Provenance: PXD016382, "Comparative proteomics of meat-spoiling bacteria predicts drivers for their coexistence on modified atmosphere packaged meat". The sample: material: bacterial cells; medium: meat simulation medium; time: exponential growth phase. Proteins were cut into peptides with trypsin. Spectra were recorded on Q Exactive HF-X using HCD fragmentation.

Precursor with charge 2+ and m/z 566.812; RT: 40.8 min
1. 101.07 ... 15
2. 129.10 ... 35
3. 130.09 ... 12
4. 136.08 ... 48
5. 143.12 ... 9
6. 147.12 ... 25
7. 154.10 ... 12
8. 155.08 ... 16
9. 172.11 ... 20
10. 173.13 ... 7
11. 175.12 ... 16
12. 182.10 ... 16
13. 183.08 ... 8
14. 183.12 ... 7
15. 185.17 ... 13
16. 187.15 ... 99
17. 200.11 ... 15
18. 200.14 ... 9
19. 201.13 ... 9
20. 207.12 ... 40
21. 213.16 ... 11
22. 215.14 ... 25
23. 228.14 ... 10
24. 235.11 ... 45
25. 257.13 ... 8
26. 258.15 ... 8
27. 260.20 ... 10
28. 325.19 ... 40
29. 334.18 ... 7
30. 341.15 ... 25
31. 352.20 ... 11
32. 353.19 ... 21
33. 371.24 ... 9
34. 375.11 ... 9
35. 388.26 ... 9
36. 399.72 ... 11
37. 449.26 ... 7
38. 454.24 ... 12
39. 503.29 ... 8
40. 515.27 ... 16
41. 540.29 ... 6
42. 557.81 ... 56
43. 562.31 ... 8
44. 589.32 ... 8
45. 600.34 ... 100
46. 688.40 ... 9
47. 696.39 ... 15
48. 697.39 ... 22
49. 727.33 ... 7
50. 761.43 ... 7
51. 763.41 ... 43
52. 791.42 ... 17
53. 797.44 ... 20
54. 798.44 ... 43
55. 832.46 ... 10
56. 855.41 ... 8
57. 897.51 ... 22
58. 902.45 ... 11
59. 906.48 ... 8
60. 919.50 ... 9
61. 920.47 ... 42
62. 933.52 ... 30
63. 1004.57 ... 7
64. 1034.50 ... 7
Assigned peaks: 147.12 [y1] | 260.20 [y2] | 388.26 [y3] | 503.29 [y4] | 600.34 [y5] | 763.41 [y6] | 933.52 [y8] | 1004.57 [y9] | 200.11 [b2] | 257.13 [b3] | 129.10 [y1-H2O] | 130.09 [y1-NH3] | 371.24 [y3-NH3] | 182.10 [b2-H2O] | 183.08 [b2-NH3] | 352.20 [b4-H2O] | 353.19 [b4-NH3] | 515.27 [b5-H2O] | 855.41 [b8-H2O] | 101.07 [a1] | 172.11 [a2] | 557.81 [p-H2O++] | 334.18 [GLY internal] | 341.15 [PDQ internal] | 454.24 [PDQL internal] | 136.08 [immonium Y]
Plausible peptides:
1. QAGLYPDQLK 99%
Monoisotopic mass: 1131.5924 Da
Explained intensity: 46%
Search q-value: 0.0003
Organism: Brochothrix thermosphacta
Measured neutral mass: 1131.609 Da
Residues whose order the peaks leave open: none